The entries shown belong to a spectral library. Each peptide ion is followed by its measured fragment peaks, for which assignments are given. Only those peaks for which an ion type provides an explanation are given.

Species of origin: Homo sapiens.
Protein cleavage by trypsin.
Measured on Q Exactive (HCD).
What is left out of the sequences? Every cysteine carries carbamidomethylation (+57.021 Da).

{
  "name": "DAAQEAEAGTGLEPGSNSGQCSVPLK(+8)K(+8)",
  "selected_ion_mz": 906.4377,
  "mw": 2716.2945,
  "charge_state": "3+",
  "moz": [101.0712,102.0550,137.1161,143.1175,155.1266,159.0761,171.1124,183.0760,187.0709,200.1025,201.0865,211.1438,230.1128,240.0976,258.1076,272.1231,291.2352,329.1450,347.2518,369.1389,386.1656,497.1950,498.1823,501.3716,515.2072,586.2454,737.8837,793.3975,847.5049,887.4550,966.4965,1002.0119,1032.5856,1102.0426,1474.7601],
  "i": [218,79,385,67,101,452,66,118,779,456,145,84,79,113,652,63,210,232,170,95,163,79,114,999,185,86,676,84,107,63,146,90,81,68,621],
  "annotation": ["immonium Q","immonium E","y1-H2O","internal GL-CO","y1","a2","internal GL","internal EA-H2O","b2","internal AQ","internal EA","internal PL","a3","b3-H2O","b3","internal AEA","y2","internal AQE","internal PLK(+8)","b4-NH3","b4","b5-H2O","b5-NH3","y4","b5","b6","y14++","y15-H2O++","y7","y17++","y19++","y20++","y9","y22++","y14"]
}
Match probability: 99%

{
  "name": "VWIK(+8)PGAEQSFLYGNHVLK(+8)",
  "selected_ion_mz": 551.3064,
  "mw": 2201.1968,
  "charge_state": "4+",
  "moz": [101.0713,110.0714,120.0809,127.0865,136.0756,137.1162,155.0812,155.1265,159.0915,207.1124,226.1178,235.1067,250.2010,258.1596,268.2111,286.1548,309.1280,355.1593,367.2797,408.1992,419.7371,472.1901,483.2198,504.3389,618.3777,658.3671,675.4001,825.9244,834.4294,838.4628,951.5520,1098.6102,1185.6290],
  "i": [85,180,656,618,478,999,80,125,226,82,96,56,108,356,58,256,116,143,63,109,67,52,120,30,56,31,299,53,114,397,177,57,53],
  "annotation": ["immonium Q","immonium H","immonium F","internal PG-CO","immonium Y","y1-H2O","internal PG","y1","immonium W","internal SF-CO","internal PGA","internal SF","y2-H2O","a2","y2","b2","internal GNH","internal PGAE","y3","internal GNHV","y7++","internal YGNH","internal PGAEQ","y4","y5","y6-NH3","y6","y15-NH3++","y15++","y7","y8","y9","y10"]
}
Match probability: 99%

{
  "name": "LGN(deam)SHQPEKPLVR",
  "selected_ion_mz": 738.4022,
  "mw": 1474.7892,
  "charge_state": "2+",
  "moz": [101.0714,110.0725,158.0932,175.1186,225.0974,266.1237,335.1458,340.1225,353.1555,355.1993,467.2977,468.1835,474.7823,475.2767,482.2340,484.3227,492.2167,510.2299,552.3186,587.3242,595.8333,610.2945,612.4172,620.2729,621.2629,638.2864,644.8386,653.3491,664.3985,673.3459,681.8577,729.4000,729.8890,741.4597,838.5111,864.3786,948.5527,949.5427,966.5681],
  "i": [40,149,17,150,133,109,17,32,83,18,28,56,50,66,69,170,51,118,58,32,186,26,127,50,42,248,21,81,19,19,88,57,79,30,999,22,17,65,179],
  "annotation": ["immonium Q","immonium H","y1-NH3","y1","internal SH","internal HQ","internal SHQ-H2O","internal N(deam)SH","internal SHQ","internal PEK","y4-NH3","internal N(deam)SHQ","y8-H2O++","y8-NH3++","a5","y4","b5-H2O","b5","y9++","y10-NH3++","y10++","a6","y5","b6-H2O","b6-NH3","b6","y11-NH3++","y11++","internal PEKPLV","y12-NH3++","y12++","precursor-H2O++","precursor-NH3++","y6","y7","b8","y8-H2O","y8-NH3","y8"]
}
Match probability: 99%